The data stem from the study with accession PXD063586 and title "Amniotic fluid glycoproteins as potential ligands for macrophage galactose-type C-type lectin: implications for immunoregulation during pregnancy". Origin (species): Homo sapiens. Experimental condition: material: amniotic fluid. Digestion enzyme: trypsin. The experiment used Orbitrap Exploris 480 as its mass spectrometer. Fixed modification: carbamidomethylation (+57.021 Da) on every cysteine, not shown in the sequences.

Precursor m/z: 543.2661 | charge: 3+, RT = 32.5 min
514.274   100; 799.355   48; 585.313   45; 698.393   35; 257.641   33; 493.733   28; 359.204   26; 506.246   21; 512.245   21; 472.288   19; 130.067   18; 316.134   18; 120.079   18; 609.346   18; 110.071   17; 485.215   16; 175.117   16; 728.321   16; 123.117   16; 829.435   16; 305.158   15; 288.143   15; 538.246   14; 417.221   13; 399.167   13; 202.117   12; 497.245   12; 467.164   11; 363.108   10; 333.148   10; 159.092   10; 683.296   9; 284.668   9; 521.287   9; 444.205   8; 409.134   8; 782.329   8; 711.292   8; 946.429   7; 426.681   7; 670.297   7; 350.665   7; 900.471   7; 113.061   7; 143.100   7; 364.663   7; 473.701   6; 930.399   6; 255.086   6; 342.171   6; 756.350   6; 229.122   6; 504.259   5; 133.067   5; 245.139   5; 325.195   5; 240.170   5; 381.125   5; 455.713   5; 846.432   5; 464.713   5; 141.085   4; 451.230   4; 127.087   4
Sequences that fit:
  [Delta:H(2)C(2)]-QLGCGWAMLAPGNAR, 0.85
Modifications: an acetaldehyde adduct on the N-terminus; Precursor error: +0.3 ppm; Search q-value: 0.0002; Source protein: Scavenger receptor cysteine-rich domain-containing protein DMBT1 (DMBT1, Q9UGM3); Position in protein: 534-548; Measured neutral mass: 1626.776 Da
Marked peaks: a1+ 127.087 | imm W 159.092 | y1+ 175.117 | a2+ 240.170 | y5++ 257.641 | y4+ 417.221 | b4+ 485.215 | y5-NH3+ 497.245 | y5+ 514.274 | y6+ 585.313 | y7+ 698.393 | b6-NH3+ 711.292 | b6+ 728.321 | b7-NH3+ 782.329 | b7+ 799.355 | y8+ 829.435 | y9+ 900.471 | b8+ 930.399